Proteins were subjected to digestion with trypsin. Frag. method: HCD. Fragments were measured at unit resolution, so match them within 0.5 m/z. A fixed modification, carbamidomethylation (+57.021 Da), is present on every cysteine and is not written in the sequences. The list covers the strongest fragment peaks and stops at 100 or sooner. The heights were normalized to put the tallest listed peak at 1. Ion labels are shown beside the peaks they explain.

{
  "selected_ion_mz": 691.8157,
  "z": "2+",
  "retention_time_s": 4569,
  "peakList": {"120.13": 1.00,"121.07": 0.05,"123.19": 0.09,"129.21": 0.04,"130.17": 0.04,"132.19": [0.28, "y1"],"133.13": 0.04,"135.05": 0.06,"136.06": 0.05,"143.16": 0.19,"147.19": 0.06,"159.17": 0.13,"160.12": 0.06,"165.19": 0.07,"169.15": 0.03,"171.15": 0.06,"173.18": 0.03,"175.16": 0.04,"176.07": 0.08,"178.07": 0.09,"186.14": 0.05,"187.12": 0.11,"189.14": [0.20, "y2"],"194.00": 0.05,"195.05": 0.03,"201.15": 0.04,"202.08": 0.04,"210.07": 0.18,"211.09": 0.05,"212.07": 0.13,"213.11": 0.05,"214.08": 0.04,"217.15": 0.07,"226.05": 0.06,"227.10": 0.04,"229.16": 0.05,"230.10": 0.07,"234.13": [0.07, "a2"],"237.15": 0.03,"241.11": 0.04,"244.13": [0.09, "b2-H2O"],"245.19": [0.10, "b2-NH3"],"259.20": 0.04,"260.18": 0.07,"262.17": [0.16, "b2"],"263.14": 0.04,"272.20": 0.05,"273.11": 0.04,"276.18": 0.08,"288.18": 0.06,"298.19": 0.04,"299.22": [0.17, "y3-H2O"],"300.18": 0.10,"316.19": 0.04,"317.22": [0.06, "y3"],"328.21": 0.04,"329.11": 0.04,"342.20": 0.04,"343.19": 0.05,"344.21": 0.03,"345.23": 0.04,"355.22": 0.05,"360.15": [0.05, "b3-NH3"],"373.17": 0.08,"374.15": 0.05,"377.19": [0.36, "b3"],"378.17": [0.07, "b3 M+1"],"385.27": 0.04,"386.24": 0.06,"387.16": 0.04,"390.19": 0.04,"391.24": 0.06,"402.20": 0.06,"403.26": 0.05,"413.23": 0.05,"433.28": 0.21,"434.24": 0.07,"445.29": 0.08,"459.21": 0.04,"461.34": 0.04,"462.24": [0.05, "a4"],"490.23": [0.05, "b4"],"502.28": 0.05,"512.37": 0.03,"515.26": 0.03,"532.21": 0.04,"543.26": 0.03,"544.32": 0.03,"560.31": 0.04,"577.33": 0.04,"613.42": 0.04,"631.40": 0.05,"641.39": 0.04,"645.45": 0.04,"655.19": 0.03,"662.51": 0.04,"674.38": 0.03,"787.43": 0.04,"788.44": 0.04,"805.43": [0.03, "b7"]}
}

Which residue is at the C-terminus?
L/I = leucine or isoleucine.

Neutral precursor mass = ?
1381.617 Da, i.e. (m/z − 1.00728) × 2.

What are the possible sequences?
* FNDLGEENFQGL, 0.99

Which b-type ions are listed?
b2, b3, b4 and b7.

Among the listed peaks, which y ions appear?
y1, y2 and y3.

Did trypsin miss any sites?
Zero.

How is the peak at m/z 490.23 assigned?
The identity of the m/z 490.23 peak is b4: the first 4 residues (FNDL), charge 1+.